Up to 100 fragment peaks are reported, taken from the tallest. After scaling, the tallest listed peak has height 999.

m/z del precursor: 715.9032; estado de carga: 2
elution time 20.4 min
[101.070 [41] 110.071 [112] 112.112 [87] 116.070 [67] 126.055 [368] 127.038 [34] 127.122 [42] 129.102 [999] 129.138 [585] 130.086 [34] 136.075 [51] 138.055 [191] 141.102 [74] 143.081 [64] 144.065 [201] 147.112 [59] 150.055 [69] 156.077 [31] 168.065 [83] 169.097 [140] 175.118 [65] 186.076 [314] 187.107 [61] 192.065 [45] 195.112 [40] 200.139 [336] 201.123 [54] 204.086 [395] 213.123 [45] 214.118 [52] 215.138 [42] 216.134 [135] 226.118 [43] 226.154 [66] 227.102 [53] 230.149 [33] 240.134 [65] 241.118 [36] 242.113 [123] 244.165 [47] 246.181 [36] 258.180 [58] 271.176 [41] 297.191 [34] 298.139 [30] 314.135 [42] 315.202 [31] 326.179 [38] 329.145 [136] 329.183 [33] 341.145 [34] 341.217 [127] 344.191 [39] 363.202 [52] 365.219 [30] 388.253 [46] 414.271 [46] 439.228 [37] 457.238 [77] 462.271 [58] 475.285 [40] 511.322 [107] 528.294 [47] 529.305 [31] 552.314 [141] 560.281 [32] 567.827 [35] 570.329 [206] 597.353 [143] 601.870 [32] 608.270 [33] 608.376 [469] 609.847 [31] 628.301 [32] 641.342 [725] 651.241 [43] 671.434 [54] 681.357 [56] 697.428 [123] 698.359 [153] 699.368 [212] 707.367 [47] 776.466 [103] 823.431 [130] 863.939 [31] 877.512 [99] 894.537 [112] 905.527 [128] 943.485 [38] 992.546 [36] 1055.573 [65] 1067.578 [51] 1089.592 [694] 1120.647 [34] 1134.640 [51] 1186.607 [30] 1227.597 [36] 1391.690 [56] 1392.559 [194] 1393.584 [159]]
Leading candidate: AAAKPDTPAPPPAVK (confident, 99%)
Calculated monoisotopic mass: 1429.7929 Da
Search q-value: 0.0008
Species: Diaphorina citri
Precursor neutral mass: 1429.792 Da
Peak assignments:
| m/z | ion |
|---|---|
| 147.112 | y1 |
| 246.181 | y2 |
| 414.271 | y4 |
| 511.322 | y5 |
| 608.376 | y6 |
| 776.466 | y8 |
| 877.512 | y9 |
| 992.546 | y10 |
| 1089.592 | y11 |
| 143.081 | b2 |
| 214.118 | b3 |
| 823.431 | b9 |
| 129.102 | y1-H2O |
| 130.086 | y1-NH3 |

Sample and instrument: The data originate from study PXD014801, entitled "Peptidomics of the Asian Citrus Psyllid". Source organism: Diaphorina citri. No protease was used to prepare these peptides. The instrument was Orbitrap Fusion Lumos.